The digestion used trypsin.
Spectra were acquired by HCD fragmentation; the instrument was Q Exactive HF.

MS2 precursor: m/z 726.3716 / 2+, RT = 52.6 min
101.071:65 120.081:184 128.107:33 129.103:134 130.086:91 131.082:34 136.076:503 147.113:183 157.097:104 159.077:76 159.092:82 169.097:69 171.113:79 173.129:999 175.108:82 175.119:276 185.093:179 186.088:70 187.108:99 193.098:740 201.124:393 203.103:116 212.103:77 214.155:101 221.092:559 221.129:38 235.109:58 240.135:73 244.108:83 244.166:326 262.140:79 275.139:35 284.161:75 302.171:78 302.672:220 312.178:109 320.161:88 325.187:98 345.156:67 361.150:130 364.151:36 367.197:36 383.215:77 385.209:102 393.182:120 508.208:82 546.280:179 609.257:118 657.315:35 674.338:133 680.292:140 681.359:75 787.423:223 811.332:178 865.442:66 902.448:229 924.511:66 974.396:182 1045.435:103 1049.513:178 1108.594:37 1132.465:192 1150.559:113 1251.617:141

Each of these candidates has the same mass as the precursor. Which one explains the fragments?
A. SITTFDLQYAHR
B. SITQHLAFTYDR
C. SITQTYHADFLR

A = SITTFDLQYAHR. b and y ions matched to peaks: 12 for A, 5 for B and 6 for C.

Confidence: 99%
Peak labels:
mz,ion
101.07,imm(Q)
120.08,imm(F)
136.08,imm(Y)
173.13,a_2+
175.11,internal TT-CO
175.12,y_1+
185.09,internal TT-H2O
201.12,b_2+
203.10,internal TT
235.11,internal YA
284.16,b_3-H2O+
302.17,b_3+
312.18,y_2+
364.15,internal TFD
383.22,y_3+
385.21,b_4-H2O+
546.28,y_4+
657.32,y_5-NH3+
674.34,y_5+
787.42,y_6+
902.45,y_7+
1049.51,y_8+
1150.56,y_9+
1251.62,y_10+